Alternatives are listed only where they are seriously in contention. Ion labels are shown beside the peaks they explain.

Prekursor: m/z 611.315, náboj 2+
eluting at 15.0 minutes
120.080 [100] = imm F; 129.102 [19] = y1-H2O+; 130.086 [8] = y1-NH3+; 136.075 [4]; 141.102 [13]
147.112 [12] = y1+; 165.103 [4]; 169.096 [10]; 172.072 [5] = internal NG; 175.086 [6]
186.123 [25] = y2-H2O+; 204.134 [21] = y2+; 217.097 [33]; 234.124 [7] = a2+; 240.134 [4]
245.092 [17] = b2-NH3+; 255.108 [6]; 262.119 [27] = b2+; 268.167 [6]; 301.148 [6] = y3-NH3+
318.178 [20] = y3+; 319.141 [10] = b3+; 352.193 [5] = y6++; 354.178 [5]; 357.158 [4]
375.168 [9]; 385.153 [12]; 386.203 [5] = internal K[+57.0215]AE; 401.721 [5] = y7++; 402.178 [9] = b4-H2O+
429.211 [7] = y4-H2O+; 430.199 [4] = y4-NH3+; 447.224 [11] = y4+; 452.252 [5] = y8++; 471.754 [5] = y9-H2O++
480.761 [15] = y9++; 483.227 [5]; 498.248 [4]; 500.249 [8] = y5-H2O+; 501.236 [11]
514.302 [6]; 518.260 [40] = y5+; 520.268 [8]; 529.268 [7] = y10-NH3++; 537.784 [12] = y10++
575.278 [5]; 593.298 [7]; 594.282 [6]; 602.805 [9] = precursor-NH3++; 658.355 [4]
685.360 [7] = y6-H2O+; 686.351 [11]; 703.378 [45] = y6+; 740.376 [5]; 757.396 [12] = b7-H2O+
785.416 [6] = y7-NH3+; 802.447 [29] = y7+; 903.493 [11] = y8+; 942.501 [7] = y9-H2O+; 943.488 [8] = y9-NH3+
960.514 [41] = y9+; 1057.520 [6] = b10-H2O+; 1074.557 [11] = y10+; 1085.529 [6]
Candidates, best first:
1) FNGTVK[+57.0215]AENGK	0.75

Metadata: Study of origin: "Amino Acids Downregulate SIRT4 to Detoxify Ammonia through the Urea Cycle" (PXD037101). Sample organism: Mus musculus. The study asks how amino acids regulate ammonia removal and shows that SIRT4 removes lysine carbamylation from ornithine transcarbamylase (OTC K307) to inactivate it. These two runs are carbamyl-lysine-enriched peptide analyses of mouse liver, used to screen for carbamylated proteins. Sample details: material: liver; extract: carbamyl-lysine peptide immunoenrichment. The sample was digested using trypsin. Setup: Orbitrap Fusion Lumos, HCD.